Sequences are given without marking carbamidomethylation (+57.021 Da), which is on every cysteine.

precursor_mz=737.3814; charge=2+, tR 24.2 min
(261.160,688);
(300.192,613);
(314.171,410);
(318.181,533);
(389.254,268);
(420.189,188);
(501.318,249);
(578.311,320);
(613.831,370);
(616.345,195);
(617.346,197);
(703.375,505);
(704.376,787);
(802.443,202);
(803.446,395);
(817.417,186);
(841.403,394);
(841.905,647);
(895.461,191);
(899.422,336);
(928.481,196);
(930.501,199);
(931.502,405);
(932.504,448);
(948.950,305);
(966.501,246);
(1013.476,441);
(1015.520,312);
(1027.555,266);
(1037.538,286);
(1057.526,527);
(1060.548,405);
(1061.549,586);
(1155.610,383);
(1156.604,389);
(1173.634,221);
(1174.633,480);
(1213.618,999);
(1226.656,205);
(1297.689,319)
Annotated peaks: b2 at 261.160, b3 at 318.181, b10^2 at 578.311, b11^2 at 613.831, b7 at 817.417, y9 at 928.481, b9 at 1027.555, y10 at 1057.526, b10 at 1155.610, y11 at 1156.604, y12 at 1213.618, b11 at 1226.656, b12 at 1297.689
Proposed peptide: FLGVEDRPIQAASA
Probability: 90%
Precursor error: -9.6 ppm
Matched intensity: 35%
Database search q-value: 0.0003
Protein match: UDP-N-acetylglucosamine 2-epimerase (MXAN_1101, Q1DDB2)
Residues: 363-376
Measured neutral mass: 1472.748 Da
Peptide ends: one end was not made by the enzyme
Order not shown by the fragments: F1-L2, D6-R7, P8-I9, S13-A14

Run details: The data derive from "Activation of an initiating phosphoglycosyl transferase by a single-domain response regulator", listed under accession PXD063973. This sample is of Myxococcus xanthus DK 1622 origin. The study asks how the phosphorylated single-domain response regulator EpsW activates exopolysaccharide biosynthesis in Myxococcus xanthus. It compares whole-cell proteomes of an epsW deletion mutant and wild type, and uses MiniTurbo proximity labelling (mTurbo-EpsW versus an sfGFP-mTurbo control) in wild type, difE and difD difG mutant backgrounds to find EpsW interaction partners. Recorded for this sample: strain: DK1622 background; material: cells. Peptides were generated by digestion with trypsin. These are HCD spectra acquired on Orbitrap Exploris 480.